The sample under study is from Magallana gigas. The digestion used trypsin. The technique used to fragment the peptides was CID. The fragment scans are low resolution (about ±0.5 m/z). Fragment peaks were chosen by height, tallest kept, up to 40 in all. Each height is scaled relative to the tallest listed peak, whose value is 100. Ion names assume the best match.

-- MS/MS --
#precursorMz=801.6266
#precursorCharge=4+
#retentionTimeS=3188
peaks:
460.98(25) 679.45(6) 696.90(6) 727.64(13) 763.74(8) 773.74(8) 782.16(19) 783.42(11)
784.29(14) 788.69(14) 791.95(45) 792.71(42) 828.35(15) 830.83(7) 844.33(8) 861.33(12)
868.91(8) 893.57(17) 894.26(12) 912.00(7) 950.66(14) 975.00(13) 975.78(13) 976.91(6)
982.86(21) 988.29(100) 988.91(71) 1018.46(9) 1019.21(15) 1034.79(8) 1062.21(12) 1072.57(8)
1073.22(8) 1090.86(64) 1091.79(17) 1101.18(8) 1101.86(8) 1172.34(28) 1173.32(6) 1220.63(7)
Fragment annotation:
- 988.29: y25 3+
- 1090.86: y19 2+
- 1172.34: y20 2+
- 460.98: y8 2+
- 893.57: y15 2+
- 828.35: y14 2+
- 727.64: y19 3+
- 975.00: y16 2+
- 1062.21: y18 2+
- 861.33: b7
- 1018.46: y17 2+
- 844.33: b7-NH3
- 763.74: y13 2+
- 868.91: y22 3+
- 912.00: y23 3+
- 679.45: y17 3+
Plausible peptides:
- LQNDENFYGSSYMEQQAYDKPVHLAQK	secure, 99%
Modifications: none
Chemical formula: C141H207N37O47S
Calculated monoisotopic mass: 3202.4666 Da
Matched intensity: 47%
Measured neutral mass: 3202.477 Da